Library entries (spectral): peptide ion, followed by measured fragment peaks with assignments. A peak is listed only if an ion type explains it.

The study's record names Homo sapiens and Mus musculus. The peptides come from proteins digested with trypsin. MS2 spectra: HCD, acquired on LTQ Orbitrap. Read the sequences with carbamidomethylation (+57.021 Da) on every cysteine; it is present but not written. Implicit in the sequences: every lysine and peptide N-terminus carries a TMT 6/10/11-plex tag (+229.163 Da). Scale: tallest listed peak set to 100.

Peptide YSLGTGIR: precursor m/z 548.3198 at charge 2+
112.087 , 6 (imm R-17);
136.076 , 7 (imm Y);
143.118 , 14 (int. LG-28);
158.092 , 29 (y1-17);
171.113 , 7 (int. LG);
175.119 , 94 (y1);
230.170 , 93 (whole tag);
271.176 , 12 (y2-17);
288.203 , 5 (y2);
328.198 , 16 (y3-17);
329.182 , 6 (int. LGTG);
345.224 , 9 (y3);
365.238 , 22 (a1);
393.233 , 31 (b1);
429.245 , 8 (y4-17);
446.272 , 5 (y4);
452.270 , 8 (a2);
462.255 , 6 (b2-18);
480.265 , 46 (b2);
486.267 , 13 (y5-17);
503.293 , 14 (y5);
539.315 , 12 (parent-18^2+);
565.354 , 13 (a3);
575.338 , 4 (b3-18);
593.349 , 31 (b3);
616.377 , 15 (y6);
650.370 , 46 (b4);
703.409 , 46 (y7);
723.422 , 17 (a5);
733.407 , 6 (b5-18);
751.417 , 34 (b5);
780.444 , 10 (a6);
790.429 , 17 (b6-18);
808.439 , 100 (b6);
893.528 , 11 (a7);
921.516 , 8 (b7)
Probability: 99%

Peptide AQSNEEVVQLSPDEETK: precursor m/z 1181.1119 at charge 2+
213.086 , 8 (int. PD);
228.134 , 5 (int. VQ);
230.170 , 100 (whole tag);
273.212 , 18 (a1);
301.207 , 34 (b1);
342.129 , 8 (int. PDE);
376.276 , 32 (y1);
401.272 , 10 (a2);
429.267 , 35 (b2);
471.172 , 7 (int. PDEE);
477.324 , 33 (y2);
488.304 , 9 (a3);
516.299 , 17 (b3);
588.356 , 5 (y3-18);
602.346 , 10 (a4);
606.366 , 13 (y3);
630.341 , 27 (b4);
717.398 , 14 (y4-18);
731.388 , 24 (a5);
735.408 , 35 (y4);
759.383 , 43 (b5);
833.407 , 5 (y5-17);
850.432 , 5 (y5);
860.430 , 31 (a6);
871.403 , 10 (b6-17);
888.425 , 98 (b6);
947.487 , 51 (y6);
959.498 , 17 (a7);
970.469 , 6 (b7-17);
987.494 , 58 (b7);
1034.520 , 24 (y7);
1069.545 , 6 (b8-17);
1086.562 , 26 (b8);
1147.602 , 10 (y8);
1148.609 , 12 (y8 isotope);
1214.620 , 21 (b9);
1258.639 , 9 (y9-17);
1275.658 , 7 (y9);
1327.703 , 5 (b10)
Probability: 99%

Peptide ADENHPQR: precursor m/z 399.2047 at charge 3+
110.071 , 98 (imm H);
112.087 , 6 (imm R-17);
158.092 , 15 (y1-17);
175.119 , 72 (y1);
200.618 , 6 (y3^2+);
230.170 , 100 (whole tag);
286.151 , 11 (y2-17);
301.207 , 10 (b1);
303.177 , 16 (y2);
383.203 , 12 (y3-17);
416.234 , 53 (b2);
517.281 , 19 (a3);
545.276 , 33 (b3);
631.324 , 17 (a4);
659.319 , 24 (b4)
Probability: 99%

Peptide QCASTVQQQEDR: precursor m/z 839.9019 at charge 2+
112.087 , 8 (imm R-17);
158.092 , 24 (y1-17);
175.119 , 96 (y1);
204.080 , 5 (int. CA-28);
228.134 , 6 (int. VQ);
230.170 , 100 (whole tag);
232.075 , 12 (int. CA);
257.124 , 15 (int. QQ);
273.119 , 14 (y2-17);
290.146 , 25 (y2);
319.107 , 8 (int. CAS);
330.234 , 39 (a1);
358.229 , 50 (b1);
419.188 , 7 (y3);
490.264 , 23 (a2);
518.259 , 35 (b2);
547.246 , 8 (y4);
561.300 , 14 (a3);
589.296 , 28 (b3);
648.333 , 10 (a4);
658.318 , 9 (b4-18);
675.304 , 6 (y5);
676.327 , 40 (b4);
749.380 , 18 (a5);
759.365 , 35 (b5-18);
777.375 , 56 (b5);
786.338 , 5 (y6-17);
803.363 , 10 (y6);
848.448 , 14 (a6);
858.433 , 13 (b6-18);
876.443 , 26 (b6);
902.430 , 11 (y7);
1003.479 , 9 (y8);
1004.501 , 17 (b7);
1090.511 , 15 (y9);
1132.562 , 6 (b8);
1161.548 , 17 (y10);
1321.578 , 19 (y11)
Probability: 99%

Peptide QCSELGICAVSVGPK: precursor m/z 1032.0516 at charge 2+
133.043 , 7 (imm C(cam));
230.169 , 100 (whole tag);
232.074 , 5 (int. CA);
330.233 , 19 (a1);
331.143 , 10 (int. GIC);
358.228 , 36 (b1);
359.101 , 3 (int. CSE-18);
376.275 , 28 (y1);
377.112 , 5 (int. CSE);
402.180 , 5 (int. GICA);
473.328 , 53 (y2);
490.264 , 12 (a2);
512.338 , 4 (y3-18);
518.259 , 26 (b2);
530.349 , 85 (y3);
577.296 , 13 (a3);
587.279 , 4 (b3-18);
605.291 , 20 (b3);
629.417 , 20 (y4);
698.439 , 3 (y5-18);
706.338 , 37 (a4);
716.322 , 6 (b4-18);
716.449 , 37 (y5);
734.333 , 81 (b4);
815.516 , 8 (y6);
819.421 , 13 (a5);
847.416 , 42 (b5);
886.427 , 3 (b6-18);
886.555 , 7 (y7);
887.412 , 3 (b6-17);
904.438 , 85 (b6);
989.526 , 20 (a7);
1017.521 , 41 (b7);
1046.585 , 11 (y8);
1149.558 , 12 (a8);
1177.552 , 34 (b8);
1216.689 , 6 (y10);
1220.595 , 7 (a9);
1248.588 , 31 (b9);
1319.661 , 5 (a10);
1329.773 , 3 (y11);
1347.656 , 21 (b10);
1406.693 , 3 (a11);
1416.678 , 11 (b11-18);
1434.688 , 10 (b11);
1515.748 , 5 (b12-18);
1533.752 , 3 (b12)
Probability: 99%